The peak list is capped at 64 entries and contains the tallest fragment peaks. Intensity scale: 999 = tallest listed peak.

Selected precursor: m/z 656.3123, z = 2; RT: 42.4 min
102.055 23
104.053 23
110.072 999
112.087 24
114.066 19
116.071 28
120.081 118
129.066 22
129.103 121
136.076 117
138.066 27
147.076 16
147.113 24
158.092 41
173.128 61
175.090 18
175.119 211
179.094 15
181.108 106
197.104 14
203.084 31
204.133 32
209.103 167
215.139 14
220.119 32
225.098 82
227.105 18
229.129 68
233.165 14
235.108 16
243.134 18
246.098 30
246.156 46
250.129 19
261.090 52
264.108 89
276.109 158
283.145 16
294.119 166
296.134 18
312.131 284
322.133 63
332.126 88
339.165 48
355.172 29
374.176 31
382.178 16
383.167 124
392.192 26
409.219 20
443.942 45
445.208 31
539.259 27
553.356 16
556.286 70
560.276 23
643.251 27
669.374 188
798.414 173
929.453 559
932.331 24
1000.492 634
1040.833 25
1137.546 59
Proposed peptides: {"SSHAMEIFYAR": "99%"}
Modified residues: none
Molecular formula: C58H86N16O17S
Share of listed intensity explained: 84%
Measured neutral mass: 1310.610 Da
Order not fixed by the main ion series: none
What each peak is:
y1	175.119
y2	246.156
y3	409.219
y4	556.286
y5	669.374
y6	798.414
y7	929.453
y8	1000.492
y9	1137.546
b3	312.131
b4	383.167
b6	643.251
y1-NH3	158.092
y2-NH3	229.129
y3-NH3	392.192
y4-NH3	539.259
y9-H2O++	560.276
b3-H2O	294.119
a2	147.076
a4	355.172
internal AM-CO	175.090
internal HA-CO	181.108
internal SH-CO	197.104
internal AM	203.084
internal HA	209.103
internal EI-CO	215.139
internal SH	225.098
internal YA	235.108
internal EI	243.134
internal ME	261.090
internal SHA	296.134
internal AME	332.126
internal MEI	374.176
internal FYA	382.178
internal AMEI	445.208
imm E	102.055
imm M	104.053
imm H	110.072
imm R-NH3	112.087
imm F	120.081
imm Y	136.076

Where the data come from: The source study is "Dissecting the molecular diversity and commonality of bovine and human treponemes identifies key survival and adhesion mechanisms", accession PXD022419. Sample details: material: cell pellet. Digested with trypsin. For these measurements the instrument was Q Exactive.